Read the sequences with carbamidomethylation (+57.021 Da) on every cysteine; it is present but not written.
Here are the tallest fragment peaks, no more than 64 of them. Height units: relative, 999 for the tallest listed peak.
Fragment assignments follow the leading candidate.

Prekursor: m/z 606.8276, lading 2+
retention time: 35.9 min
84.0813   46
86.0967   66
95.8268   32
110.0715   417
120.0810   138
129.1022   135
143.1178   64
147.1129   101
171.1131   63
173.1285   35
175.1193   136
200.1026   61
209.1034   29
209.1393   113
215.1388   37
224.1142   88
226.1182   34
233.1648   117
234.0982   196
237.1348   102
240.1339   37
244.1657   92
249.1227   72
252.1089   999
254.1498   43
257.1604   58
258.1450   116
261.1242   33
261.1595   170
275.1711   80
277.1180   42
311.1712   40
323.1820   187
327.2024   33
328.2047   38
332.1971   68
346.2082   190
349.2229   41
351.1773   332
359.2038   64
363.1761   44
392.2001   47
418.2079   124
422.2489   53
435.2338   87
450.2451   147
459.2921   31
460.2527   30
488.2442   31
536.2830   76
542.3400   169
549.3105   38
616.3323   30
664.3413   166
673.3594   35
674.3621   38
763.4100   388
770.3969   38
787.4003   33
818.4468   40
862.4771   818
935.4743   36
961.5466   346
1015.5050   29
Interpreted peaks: 175.1193: y_1 +R, 435.2338: y_3 +PY, 536.2830: y_4 +T, 664.3413: y_5 +Q, 763.4100: y_6 +V, 862.4771: y_7 +V, 961.5466: y_8 +V, 252.1089: b_3 +GGH, 351.1773: b_4 +V, 450.2451: b_5 +V, 549.3105: b_6 +V, 418.2079: y_3-NH3, 234.0982: b_3-H2O, 224.1142: a_3, 323.1820: a_4, 422.2489: a_5, 209.1393: HV-CO internal, 237.1348: HV internal, 261.1242: PY internal, 327.2024: VVQ internal, 110.0715: H immonium
Assignment: GGHVVVQTPYR (99%)
Modified residues: none
Elemental formula: C54H85N17O15
Error: -0.4 ppm
Explained intensity: 64%
Bond coverage: 7 of 10
Source protein: Vesicular glutamate transporter 1 (Slc17a7, A0A1B0GRU0)
Position in protein: 99-109
Order not shown by the fragments: G1-H3, P9-Y10

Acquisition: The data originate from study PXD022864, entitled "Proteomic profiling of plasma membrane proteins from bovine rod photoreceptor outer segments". Species listed for the study: Bos taurus and Mus musculus. Conditions of this sample: material: retina serial section; section number: 6. Protein digestion was performed with trypsin. MS instrument: Q Exactive HF | fragmentation: HCD.